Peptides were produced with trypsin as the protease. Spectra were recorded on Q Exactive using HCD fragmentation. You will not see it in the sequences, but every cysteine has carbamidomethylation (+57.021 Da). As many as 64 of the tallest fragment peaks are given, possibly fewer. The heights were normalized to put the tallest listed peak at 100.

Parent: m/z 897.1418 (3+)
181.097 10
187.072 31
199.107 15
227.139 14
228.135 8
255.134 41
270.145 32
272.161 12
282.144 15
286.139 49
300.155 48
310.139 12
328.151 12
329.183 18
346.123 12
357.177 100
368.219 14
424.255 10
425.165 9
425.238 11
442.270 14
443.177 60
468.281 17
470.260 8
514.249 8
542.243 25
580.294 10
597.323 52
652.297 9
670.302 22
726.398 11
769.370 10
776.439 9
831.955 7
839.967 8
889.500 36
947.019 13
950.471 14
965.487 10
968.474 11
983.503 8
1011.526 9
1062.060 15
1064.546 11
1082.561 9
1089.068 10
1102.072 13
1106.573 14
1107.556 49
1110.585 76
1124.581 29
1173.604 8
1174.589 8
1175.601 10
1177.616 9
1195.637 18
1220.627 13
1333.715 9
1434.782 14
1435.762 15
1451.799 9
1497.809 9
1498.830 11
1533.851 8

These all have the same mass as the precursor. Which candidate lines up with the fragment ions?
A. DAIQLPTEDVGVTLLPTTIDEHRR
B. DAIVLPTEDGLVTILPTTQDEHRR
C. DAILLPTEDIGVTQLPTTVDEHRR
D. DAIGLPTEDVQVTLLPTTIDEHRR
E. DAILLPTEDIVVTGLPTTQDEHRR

D, sequence DAIGLPTEDVQVTLLPTTIDEHRR. b and y ion matches: 8 for A, 7 for B, 9 for C, 16 for D and 8 for E.

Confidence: 99%
Fragment matches:
b4+ 357.177
y19++ 1110.585
internal-PTED 443.177
y4+ 597.323
y9-NH3+ 1107.556
b3+ 300.155
y15++ 889.500
b2+ 187.072
y9+ 1124.581
internal-PTEDV 542.243
internal-PTEDVQ 670.302
a4+ 329.183
y21++ 1195.637
y3+ 468.281
y18++ 1062.060
internal-PT 199.107
b3-H2O+ 282.144
y12-NH3+ 1434.782
a5+ 442.270
y9-H2O+ 1106.573
y16++ 947.019
y19-NH3++ 1102.072
b12-H2O+ 1220.627
a3+ 272.161
internal-PTE 328.151
internal-PTE-H2O 310.139
internal-TED 346.123
y12++ 726.398
internal-PT-H2O 181.097
y4-NH3+ 580.294
y12+ 1451.799
y17++ 1011.526
y11-NH3+ 1333.715
y14++ 839.967
internal-VQ 228.135
y13-NH3+ 1533.851
b5+ 470.260